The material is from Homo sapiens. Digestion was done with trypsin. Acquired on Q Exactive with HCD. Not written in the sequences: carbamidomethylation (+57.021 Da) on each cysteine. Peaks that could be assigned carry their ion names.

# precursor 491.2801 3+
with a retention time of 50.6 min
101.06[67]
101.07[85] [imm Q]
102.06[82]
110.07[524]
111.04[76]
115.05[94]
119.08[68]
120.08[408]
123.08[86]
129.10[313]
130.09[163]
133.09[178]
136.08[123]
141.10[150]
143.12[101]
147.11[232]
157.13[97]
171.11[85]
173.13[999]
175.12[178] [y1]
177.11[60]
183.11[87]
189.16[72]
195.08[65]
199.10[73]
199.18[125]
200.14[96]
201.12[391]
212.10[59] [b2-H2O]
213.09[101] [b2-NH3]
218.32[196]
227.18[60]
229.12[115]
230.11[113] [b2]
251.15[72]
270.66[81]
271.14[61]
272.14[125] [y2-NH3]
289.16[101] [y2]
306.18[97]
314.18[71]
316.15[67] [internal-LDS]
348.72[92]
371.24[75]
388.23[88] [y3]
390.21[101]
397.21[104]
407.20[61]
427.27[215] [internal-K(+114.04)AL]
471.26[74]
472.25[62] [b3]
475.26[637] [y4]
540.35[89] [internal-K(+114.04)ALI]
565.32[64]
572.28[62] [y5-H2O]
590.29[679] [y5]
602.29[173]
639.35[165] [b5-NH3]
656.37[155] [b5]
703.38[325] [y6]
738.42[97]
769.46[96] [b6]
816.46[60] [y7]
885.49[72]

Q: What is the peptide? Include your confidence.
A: TQK(+114.04)ALILDSVNR, probability 99%

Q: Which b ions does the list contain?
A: b2, b3, b5 and b6.

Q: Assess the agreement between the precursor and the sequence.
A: The calculated m/z comes out at 491.2791, for an error of +2.1 ppm.